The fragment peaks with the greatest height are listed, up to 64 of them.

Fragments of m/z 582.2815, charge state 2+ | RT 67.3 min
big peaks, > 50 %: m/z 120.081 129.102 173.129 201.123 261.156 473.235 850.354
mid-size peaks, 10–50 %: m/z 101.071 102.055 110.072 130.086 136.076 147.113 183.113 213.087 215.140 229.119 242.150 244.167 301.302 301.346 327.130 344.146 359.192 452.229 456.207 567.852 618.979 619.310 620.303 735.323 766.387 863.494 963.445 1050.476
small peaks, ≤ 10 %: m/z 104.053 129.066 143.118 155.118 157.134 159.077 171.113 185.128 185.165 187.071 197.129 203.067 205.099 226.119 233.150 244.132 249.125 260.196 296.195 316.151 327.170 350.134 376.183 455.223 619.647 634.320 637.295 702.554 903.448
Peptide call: LSLDDFPDNK, 0.99
Elemental formula: C51H78N12O19
Calculated monoisotopic mass: 1162.5506 Da
Precursor mass error: -1.9 ppm
Bonds covered: 9 of 9
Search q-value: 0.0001
Species: Mus musculus
Measured neutral mass: 1162.548 Da
Order not shown by the fragments: none
Peak assignments:
  120.081 imm. F
  129.102 y1-H2O+
  130.086 y1-NH3+
  147.113 y1+
  173.129 a2+
  183.113 b2-H2O+
  201.123 b2+
  213.087 int PD
  229.119 int LD
  244.132 y2-NH3+
  261.156 y2+
  296.195 b3-H2O+
  316.151 int SLD
  327.130 int PDN
  344.146 int LDD
  376.183 y3+
  455.223 y4-H2O+
  456.207 y4-NH3+
  473.235 y4+
  620.303 y5+
  735.323 y6+
  850.354 y7+
  963.445 y8+
  1050.476 y9+

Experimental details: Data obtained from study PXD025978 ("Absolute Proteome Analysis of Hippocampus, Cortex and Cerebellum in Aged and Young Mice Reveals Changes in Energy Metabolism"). In terms of species, the sample is from Mus musculus. Conditions of this sample: strain: C57BL/10J; extract: SDS lysate, MED FASP LysC and trypsin digest. For digestion, trypsin was used. Instrument: Q Exactive HF, HCD.